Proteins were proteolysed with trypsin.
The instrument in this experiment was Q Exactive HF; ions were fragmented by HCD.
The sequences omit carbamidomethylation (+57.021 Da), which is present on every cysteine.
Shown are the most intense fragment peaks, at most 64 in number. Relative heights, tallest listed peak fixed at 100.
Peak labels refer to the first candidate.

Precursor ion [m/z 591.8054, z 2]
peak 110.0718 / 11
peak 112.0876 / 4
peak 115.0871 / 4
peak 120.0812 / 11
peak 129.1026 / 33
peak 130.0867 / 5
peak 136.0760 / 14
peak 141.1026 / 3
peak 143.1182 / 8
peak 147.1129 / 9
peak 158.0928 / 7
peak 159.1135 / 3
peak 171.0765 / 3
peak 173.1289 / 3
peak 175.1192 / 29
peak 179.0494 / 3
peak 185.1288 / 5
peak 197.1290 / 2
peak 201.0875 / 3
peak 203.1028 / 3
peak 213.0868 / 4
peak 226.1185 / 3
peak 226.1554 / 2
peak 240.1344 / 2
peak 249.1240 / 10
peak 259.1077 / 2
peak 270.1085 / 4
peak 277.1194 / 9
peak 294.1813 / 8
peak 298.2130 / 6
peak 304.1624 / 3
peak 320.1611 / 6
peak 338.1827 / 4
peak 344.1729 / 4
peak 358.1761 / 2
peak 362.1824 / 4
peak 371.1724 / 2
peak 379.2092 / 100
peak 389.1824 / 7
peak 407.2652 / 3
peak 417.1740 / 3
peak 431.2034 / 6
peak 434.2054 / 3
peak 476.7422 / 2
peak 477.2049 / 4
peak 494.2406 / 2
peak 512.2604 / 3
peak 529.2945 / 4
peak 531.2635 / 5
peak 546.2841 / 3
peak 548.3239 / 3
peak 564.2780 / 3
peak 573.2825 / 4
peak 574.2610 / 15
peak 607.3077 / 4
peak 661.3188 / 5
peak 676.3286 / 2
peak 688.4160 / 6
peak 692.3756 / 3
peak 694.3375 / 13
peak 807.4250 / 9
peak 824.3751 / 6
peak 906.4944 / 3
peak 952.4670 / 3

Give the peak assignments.
y1-H2O 129.1026 | y7 694.3375 | F immonium 120.0812 | a2 249.1240 | y1 147.1129 | b2 277.1194 | y8 807.4250 | y1-NH3 130.0867 | y6 607.3077 | y9 906.4944 | b3-H2O 358.1761 | b2-H2O 259.1077 | y7-H2O 676.3286

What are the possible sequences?
EFVLSSSNTAK
Certainty: very strong, 99%

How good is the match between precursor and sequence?
Theoretical m/z 591.8037; mass error +2.9 ppm.

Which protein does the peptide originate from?
Uncharacterized protein (GEV33_012393, A0A8J6L939), residues 1029 to 1039.